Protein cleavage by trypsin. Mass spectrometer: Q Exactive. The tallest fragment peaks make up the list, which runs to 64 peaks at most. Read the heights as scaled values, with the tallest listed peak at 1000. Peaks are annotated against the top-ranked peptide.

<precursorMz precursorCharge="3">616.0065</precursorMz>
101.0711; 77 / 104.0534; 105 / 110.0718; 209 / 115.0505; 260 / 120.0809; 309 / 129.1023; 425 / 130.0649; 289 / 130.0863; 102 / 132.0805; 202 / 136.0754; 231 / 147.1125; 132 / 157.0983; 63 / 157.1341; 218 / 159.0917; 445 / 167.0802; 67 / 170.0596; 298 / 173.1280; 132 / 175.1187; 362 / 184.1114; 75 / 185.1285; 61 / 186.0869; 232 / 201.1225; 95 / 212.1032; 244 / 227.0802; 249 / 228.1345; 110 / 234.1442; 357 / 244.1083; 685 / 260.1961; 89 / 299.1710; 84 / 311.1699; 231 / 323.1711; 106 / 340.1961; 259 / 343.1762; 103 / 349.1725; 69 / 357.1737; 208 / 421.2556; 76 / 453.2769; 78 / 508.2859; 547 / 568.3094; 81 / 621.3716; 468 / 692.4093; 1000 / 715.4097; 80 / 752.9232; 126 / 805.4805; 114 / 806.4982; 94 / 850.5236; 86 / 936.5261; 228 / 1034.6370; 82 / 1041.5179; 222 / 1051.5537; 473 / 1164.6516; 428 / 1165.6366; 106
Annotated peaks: 175.1187 is y1, 421.2556 is y3, 508.2859 is y4, 621.3716 is y5, 692.4093 is y6, 936.5261 is y8, 1051.5537 is y9, 1164.6516 is y10, 244.1083 is b2, 343.1762 is b3, 1041.5179 is b9, 129.1023 is int. GV-CO, 157.0983 is int. GV, 157.1341 is int. IA-CO, 173.1280 is int. LS-CO, 185.1285 is int. IA, 201.1225 is int. LS, 212.1032 is int. PN, 311.1699 is int. VPN, 340.1961 is int. PNK, 568.3094 is int. PNKID, 104.0534 is imm M, 120.0809 is imm F, 159.0917 is imm W
Proposed peptides:
1. WGVPNKIDMIALSFVR (prob. 99%)
Modifications: none; Elemental formula: C86H136N22O21S; Error: +0.3 ppm; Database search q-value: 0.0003; Observed mass: 1844.998 Da